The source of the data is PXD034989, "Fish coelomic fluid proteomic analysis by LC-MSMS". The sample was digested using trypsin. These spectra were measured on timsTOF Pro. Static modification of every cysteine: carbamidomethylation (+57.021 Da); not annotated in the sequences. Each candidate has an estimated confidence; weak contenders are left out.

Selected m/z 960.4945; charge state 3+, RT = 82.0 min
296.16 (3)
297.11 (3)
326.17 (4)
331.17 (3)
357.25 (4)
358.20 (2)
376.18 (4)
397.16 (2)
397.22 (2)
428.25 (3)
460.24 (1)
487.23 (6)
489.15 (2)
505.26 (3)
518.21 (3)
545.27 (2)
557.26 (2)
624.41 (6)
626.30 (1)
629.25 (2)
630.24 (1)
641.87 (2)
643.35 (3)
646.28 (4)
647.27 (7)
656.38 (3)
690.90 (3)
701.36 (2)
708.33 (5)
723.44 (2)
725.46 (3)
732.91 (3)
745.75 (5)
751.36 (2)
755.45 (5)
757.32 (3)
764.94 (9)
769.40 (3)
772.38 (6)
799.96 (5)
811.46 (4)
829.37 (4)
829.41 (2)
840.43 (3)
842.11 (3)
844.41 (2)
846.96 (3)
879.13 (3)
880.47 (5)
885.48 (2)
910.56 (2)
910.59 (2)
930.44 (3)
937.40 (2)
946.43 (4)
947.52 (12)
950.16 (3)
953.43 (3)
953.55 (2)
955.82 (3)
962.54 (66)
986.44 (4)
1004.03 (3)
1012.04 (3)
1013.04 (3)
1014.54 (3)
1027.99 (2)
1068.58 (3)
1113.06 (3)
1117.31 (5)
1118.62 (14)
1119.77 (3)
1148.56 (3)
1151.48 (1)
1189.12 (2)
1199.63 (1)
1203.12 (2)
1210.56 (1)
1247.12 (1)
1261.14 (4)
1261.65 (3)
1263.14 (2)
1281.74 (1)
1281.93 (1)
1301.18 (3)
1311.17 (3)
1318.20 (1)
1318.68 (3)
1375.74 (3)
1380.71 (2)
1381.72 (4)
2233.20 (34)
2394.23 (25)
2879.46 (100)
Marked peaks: a3 = 331.17 | b4 = 487.23 | b5-H2O = 629.25 | b5-NH3 = 630.24 | b5 = 647.27 | y6 = 656.38 | b11 2+ = 708.33 | y14 2+ = 732.91 | y7 = 755.45 | y17 2+ = 947.52 | b8 = 986.44 | y18 2+ = 1012.04 | y19 2+ = 1068.58 | y22 2+ = 1261.14 | y20 = 2233.20 | prec = 2879.46
Proposed sequence: MNIQCPIECLRPELLADAVANAKPR, 90%
Monoisotopic mass: 2878.4616 Da | Error: +0.0 ppm | Matched intensity: 37% | Backbone bonds with an ion: 9 of 24 | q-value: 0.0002 | Protein match: Fibronectin (LOC113044581, A0A6P6JME4) | Residues the ladder does not order: M1-I3, C9-R11, P12-A18, A20-R25